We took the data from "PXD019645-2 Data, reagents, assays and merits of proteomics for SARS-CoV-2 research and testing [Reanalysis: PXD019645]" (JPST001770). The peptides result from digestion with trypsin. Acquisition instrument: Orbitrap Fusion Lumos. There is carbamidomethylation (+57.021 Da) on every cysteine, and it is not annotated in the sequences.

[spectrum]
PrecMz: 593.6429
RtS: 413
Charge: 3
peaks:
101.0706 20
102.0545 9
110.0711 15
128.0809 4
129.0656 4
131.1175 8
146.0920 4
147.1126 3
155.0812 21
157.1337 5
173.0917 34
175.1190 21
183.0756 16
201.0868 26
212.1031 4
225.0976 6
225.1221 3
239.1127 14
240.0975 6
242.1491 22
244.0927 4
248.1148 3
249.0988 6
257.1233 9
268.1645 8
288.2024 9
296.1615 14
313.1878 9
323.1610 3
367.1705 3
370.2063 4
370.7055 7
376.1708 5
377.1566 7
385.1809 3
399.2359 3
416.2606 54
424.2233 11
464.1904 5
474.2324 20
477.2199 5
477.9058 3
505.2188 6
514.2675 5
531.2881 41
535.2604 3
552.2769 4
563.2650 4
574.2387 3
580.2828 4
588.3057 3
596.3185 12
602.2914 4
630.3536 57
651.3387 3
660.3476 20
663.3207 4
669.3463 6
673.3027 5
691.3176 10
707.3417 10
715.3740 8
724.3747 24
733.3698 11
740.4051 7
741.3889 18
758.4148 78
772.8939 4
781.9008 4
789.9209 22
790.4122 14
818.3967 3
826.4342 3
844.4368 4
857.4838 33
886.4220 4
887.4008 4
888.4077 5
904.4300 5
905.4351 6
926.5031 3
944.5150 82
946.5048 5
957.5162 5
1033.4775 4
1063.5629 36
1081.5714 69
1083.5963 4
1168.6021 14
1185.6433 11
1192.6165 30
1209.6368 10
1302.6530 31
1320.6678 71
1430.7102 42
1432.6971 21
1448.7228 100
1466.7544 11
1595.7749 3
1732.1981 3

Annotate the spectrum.
175.1190 = y1, 288.2024 = y2, 416.2606 = y3, 531.2881 = y4, 630.3536 = y5, 758.4148 = y6, 857.4838 = y7, 944.5150 = y8, 1081.5714 = y9, 1209.6368 = y10, 669.3463 = y11^2, 789.9209 = y13^2, 201.0868 = b2, 399.2359 = y3-NH3, 740.4051 = y6-H2O, 741.3889 = y6-NH3, 370.7055 = y6-H2O^2, 926.5031 = y8-H2O, 1063.5629 = y9-H2O, 1192.6165 = y10-NH3, 596.3185 = y10-H2O^2, 1320.6678 = y11-NH3, 660.3476 = y11-H2O^2, 1448.7228 = y12-NH3, 724.3747 = y12-H2O^2, 183.0756 = b2-H2O, 296.1615 = b3-H2O, 424.2233 = b4-H2O, 552.2769 = b5-H2O, 904.4300 = b8-H2O, 102.0545 = a1, 173.0917 = a2, 225.0976 = int(HS), 242.1491 = int(LQ), 244.0927 = int(DQ), 257.1233 = int(QQ), 313.1878 = int(ALQ), 370.2063 = int(LQQ), 385.1809 = int(QQQ), 101.0706 = imm(Q), 110.0711 = imm(H)

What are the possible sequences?
EALQQQHSVQVDQLR
Chance of being right: 0.99
Not ruled out: none in contention

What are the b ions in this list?
b2.

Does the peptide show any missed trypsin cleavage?
Count: 0.

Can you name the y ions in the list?
y1, y2, y3, y4, y5, y6, y7, y8, y9, y10, y11 and y13.